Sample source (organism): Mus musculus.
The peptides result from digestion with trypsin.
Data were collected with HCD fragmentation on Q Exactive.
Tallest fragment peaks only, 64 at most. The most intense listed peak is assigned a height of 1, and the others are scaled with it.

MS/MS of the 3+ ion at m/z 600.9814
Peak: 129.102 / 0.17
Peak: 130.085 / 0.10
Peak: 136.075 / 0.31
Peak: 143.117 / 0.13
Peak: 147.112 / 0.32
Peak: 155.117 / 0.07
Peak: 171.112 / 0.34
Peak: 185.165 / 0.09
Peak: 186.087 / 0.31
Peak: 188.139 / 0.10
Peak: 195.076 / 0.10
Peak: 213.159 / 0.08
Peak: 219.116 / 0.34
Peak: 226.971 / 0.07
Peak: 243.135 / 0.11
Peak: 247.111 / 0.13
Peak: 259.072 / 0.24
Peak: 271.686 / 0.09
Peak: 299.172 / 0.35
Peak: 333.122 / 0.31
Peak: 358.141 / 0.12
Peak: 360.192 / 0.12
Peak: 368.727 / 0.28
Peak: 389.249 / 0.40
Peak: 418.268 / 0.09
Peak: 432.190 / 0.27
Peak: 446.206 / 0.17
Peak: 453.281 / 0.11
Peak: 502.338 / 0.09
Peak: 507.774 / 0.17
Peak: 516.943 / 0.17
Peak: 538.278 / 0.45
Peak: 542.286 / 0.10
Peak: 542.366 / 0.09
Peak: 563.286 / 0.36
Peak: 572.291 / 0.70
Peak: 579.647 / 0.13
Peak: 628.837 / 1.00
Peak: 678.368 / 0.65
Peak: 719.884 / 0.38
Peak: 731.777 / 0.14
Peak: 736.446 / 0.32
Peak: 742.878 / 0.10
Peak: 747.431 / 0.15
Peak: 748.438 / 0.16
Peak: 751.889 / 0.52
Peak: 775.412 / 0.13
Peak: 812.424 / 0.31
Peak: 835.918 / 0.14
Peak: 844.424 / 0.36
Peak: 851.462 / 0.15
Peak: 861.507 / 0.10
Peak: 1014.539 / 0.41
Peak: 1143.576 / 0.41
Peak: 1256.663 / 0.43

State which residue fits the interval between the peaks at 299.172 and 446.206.
Here the gap is 147.034, a match for methionine (M) with oxidation with its residue mass of 147.035.

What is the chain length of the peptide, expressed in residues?
The peptide is 14 residues long.

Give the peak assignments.
147.112 is y1, 389.249 is y2, 502.338 is y3, 736.446 is y5, 368.727 is y5++, 851.462 is y6, 1014.539 is y7, 507.774 is y7++, 1143.576 is y8, 572.291 is y8++, 1256.663 is y9, 628.837 is y9++, 678.368 is y10++, 751.889 is y11++, 844.424 is y13++, 171.112 is b2, 299.172 is b3, 446.206 is b4, 129.102 is y1-H2O, 130.085 is y1-NH3, 563.286 is y8-H2O++, 719.884 is y11-CH4SO++, 742.878 is y11-H2O++, 812.424 is y13-CH4SO++, 835.918 is y13-NH3++, 143.117 is a2, 579.647 is p-CH4SO+++, 185.165 is internal-VL-CO, 186.087 is internal-GQ, 213.159 is internal-VL, 219.116 is internal-M(+15.99)V-CO, 243.135 is internal-LE, 247.111 is internal-M(+15.99)V, 333.122 is internal-GQM(+15.99), 360.192 is internal-M(+15.99)VL, 432.190 is internal-GQM(+15.99)V, 453.281 is internal-PLK(+114.04), 136.075 is immonium Y

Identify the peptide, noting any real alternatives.
LGQM(+15.99)VLEYDHPLK(+114.04)K (near certain)

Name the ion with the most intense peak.
Ion: y9++. m/z: 628.837. Corresponds to the last 9 residues (LEYDHPLKK), charge 2+.

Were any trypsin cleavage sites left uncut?
Missed cleavages: none.

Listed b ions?
b2, b3 and b4.